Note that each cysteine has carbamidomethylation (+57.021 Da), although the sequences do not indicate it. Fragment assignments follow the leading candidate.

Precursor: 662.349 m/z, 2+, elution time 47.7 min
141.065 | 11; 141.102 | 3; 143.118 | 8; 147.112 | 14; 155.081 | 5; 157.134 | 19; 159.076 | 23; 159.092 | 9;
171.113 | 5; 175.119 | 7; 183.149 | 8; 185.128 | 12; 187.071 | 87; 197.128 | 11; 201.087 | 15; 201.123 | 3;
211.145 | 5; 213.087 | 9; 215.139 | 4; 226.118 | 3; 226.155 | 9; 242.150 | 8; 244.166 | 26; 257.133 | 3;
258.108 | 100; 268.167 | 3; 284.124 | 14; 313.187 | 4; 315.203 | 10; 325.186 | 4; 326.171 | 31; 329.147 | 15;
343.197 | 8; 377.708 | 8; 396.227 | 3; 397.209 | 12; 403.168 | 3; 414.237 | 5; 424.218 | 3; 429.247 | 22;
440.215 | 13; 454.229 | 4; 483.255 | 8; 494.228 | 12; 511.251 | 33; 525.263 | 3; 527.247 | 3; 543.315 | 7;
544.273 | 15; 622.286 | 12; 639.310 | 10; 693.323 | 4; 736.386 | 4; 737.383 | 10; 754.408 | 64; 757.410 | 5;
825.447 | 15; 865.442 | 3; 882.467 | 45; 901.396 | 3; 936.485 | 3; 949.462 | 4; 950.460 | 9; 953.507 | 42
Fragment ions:
ion	m/z
b3	258.108
b2	187.071
y7	754.408
y9	882.467
y10	953.507
PLDNA internal	511.251
PLD internal	326.171
y2	244.166
a2	159.076
y4	429.247
AL-CO internal	157.134
EA internal	201.087
y8	825.447
y5	544.273
y1	147.112
PLDN internal	440.215
APLD internal	397.209
AL internal	185.128
y7-NH3	737.383
y3	315.203
y2-H2O	226.155
PL-CO internal	183.149
LAG internal	242.150
y7^2	377.708
PL internal	211.145
ALAG internal	313.187
y9-NH3	865.442
GAP internal	226.118
b5-H2O	424.218
y10-NH3	936.485
y5-NH3	527.247
Proposed peptides:
1. GEALAGAPLDNAPK	confident, 99%
Calculated mass: 1322.6830 Da; Matched intensity: 75%; Cleavages seen: 11 of 13; Protein match: Large ribosomal subunit protein bL12m (MRPL12, F6XAD7); Location: 55-68; Observed mass: 1322.683 Da; Order taken from the database: G1-E2, P8-L9

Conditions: The sample originates from Equus caballus. Digestion of the proteins employed trypsin. Fragmentation was done with HCD.